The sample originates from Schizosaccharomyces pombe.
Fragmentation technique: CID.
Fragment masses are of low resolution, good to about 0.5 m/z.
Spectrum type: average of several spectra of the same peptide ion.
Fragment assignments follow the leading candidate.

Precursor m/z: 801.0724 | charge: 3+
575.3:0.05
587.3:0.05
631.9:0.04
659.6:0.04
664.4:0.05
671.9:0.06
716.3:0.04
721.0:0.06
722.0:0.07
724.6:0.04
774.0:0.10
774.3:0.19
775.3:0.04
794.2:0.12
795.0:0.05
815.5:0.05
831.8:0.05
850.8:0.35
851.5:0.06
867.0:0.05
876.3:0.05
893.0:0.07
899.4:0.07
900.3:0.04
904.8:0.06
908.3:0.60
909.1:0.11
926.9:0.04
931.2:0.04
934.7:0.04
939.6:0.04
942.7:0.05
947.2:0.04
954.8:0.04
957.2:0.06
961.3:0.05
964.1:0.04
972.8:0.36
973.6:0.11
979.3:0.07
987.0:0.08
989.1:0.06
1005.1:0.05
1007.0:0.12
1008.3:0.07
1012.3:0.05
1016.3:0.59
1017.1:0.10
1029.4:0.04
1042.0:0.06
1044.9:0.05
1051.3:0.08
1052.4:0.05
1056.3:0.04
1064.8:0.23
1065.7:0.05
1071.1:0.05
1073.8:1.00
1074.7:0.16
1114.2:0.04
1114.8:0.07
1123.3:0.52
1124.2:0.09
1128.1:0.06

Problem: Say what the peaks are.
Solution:
794.2,y13 2+
850.8,y14 2+ +L
908.3,y15 2+ +D
972.8,y16 2+ +E
1016.3,y17 2+ +S
1073.8,y18 2+ +D
1123.3,y19 2+ +V
587.3,b6
815.5,b8 +DL
1064.8,y18-H2O 2+
1007.0,b18 2+ or y17-H2O 2+

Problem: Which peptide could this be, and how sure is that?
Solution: GVVDSEDLPLNLSREM(ox)LQQNK, confident, 99%

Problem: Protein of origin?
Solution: Heat shock protein 90 homolog (swo1, P41887), residues 362 to 382.

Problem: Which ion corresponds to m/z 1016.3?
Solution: That peak, m/z 1016.3, is y17 2+: the last 17 residues (SEDLPLNLSREMLQQNK), charge 2+.

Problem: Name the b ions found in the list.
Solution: b6 and b8.

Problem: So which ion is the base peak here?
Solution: m/z 1073.8: y18 2+, the last 18 residues (DSEDLPLNLSREMLQQNK), charge 2+.